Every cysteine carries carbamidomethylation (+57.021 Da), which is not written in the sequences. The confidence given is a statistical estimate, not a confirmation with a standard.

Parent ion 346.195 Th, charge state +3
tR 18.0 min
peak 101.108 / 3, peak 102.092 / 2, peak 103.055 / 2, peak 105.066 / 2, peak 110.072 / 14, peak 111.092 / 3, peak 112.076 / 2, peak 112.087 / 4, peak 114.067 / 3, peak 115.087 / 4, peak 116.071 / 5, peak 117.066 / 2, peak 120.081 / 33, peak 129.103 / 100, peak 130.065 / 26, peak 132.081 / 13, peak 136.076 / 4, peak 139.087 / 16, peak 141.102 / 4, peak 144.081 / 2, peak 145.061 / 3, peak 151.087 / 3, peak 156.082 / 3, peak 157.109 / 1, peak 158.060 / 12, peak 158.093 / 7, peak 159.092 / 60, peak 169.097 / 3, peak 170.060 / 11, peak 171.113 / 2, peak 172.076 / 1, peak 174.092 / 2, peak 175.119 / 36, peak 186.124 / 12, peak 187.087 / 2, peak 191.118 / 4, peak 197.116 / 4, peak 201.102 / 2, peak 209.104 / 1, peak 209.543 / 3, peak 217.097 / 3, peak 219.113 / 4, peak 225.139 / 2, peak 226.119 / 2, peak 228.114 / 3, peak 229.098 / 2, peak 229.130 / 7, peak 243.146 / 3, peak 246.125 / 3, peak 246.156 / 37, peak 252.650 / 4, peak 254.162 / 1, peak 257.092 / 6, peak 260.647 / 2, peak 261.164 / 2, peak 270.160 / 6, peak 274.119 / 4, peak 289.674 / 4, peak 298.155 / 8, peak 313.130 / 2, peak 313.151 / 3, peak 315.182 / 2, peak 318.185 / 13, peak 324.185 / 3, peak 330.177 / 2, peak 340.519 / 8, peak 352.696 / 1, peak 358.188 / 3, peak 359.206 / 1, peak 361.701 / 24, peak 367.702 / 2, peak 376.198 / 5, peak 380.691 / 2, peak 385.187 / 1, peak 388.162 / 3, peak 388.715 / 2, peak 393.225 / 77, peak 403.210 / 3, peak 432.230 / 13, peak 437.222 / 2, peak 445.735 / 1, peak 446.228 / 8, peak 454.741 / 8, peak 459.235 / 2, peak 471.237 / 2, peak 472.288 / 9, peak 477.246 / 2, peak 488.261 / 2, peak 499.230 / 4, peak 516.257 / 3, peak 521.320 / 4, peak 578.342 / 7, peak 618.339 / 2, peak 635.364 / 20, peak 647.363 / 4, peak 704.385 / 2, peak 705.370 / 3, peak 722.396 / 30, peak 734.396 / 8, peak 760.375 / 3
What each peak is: 175.119 -> y1 +R, 246.156 -> y2 +A, 393.225 -> y3 +F, 197.116 -> y3^2, 521.320 -> y4 +K, 261.164 -> y4^2, 578.342 -> y5 +G, 289.674 -> y5^2, 635.364 -> y6 +G, 318.185 -> y6^2, 722.396 -> y7 +S, 361.701 -> y7^2, 454.741 -> y8^2 +W, 315.182 -> b2 +KW, 158.093 -> b2^2, 459.235 -> b4 +SG, 516.257 -> b5 +G, 157.109 -> y1-H2O, 229.130 -> y2-NH3, 376.198 -> y3-NH3, 252.650 -> y4-NH3^2, 618.339 -> y6-NH3, 704.385 -> y7-H2O, 705.370 -> y7-NH3, 352.696 -> y7-H2O^2, 445.735 -> y8-H2O^2, 446.228 -> y8-NH3^2, 298.155 -> b2-NH3, 385.187 -> b3-NH3, 499.230 -> b5-NH3, 101.108 -> a1, 488.261 -> a5, 340.519 -> prec-NH3^3, 117.066 -> SG-CO internal, 145.061 -> SG internal, 186.124 -> GK internal, 191.118 -> FA-CO internal, 219.113 -> FA internal, 243.146 -> GGK internal, 246.125 -> WS-CO internal, 274.119 -> WS internal, 330.177 -> SGGK internal, 388.162 -> WSGG internal, 112.087 -> R-NH3 immonium, 120.081 -> F immonium, 159.092 -> W immonium
What it could be:
1) KWSGGKFAR, probability 99%
PTMs: none; Share of listed intensity explained: 59%

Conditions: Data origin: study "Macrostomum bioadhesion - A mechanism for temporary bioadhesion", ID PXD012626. Species sampled: Macrostomum lignano. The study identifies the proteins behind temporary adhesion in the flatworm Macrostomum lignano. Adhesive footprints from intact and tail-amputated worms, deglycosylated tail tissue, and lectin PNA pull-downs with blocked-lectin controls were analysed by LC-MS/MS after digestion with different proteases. Experimental condition: strain: DV1; material: tail tissue; extract: deglycosylated. Cleaved with Lys-N. Instrument: Q Exactive; fragmentation: HCD.